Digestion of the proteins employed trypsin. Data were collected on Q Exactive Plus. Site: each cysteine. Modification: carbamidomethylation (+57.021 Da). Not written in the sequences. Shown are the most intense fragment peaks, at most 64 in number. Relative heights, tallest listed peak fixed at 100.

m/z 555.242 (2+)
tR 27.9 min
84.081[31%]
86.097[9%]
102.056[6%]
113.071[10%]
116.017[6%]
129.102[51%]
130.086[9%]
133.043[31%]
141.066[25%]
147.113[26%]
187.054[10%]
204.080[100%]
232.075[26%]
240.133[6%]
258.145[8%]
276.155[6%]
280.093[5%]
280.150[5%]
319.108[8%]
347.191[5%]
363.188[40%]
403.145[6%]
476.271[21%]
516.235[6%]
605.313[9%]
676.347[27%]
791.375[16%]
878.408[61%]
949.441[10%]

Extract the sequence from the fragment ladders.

The precursor m/z of 555.242 at charge 2+ translates to a neutral mass of 1108.469 Da.

y series | from C-terminus | start H2O + H+ (19.018):
y1 147.113: +128.095 = K
y2 276.155: +129.042 = E
y3 363.188: +87.033 = S
y4 476.271: +113.083 = L/I
y5 605.313: +129.042 = E
y6 676.347: +71.034 = A
y7 791.375: +115.028 = D
y8 878.408: +87.033 = S
y9 949.441: +71.033 = A
From the last y ion to the whole peptide (MH+): 160.04 = C(+57.02)

Starting from a proton (1.007), the b series reads from the N-terminus:
b2 232.075: +231.068 = maybe A + C(+57.02); order not shown
b3 319.108: +87.033 = S

Match: CASDAEISEK, calculated mass 1108.471 Da. The ladders do not distinguish L from I.

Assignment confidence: confident
What each peak is: 84.081 [Imm-K-NH3]; 86.097 [Imm-L/I]; 102.056 [Imm-E]; 129.102 [y1-H2O]; 130.086 [y1-NH3]; 133.043 [a1]; 147.113 [y1]; 204.080 [a2]; 232.075 [b2]; 258.145 [y2-H2O]; 276.155 [y2]; 319.108 [b3]; 363.188 [y3]; 403.145 [internal SDAE]; 476.271 [y4]; 605.313 [y5]; 676.347 [y6]; 791.375 [y7]; 878.408 [y8]; 949.441 [y9]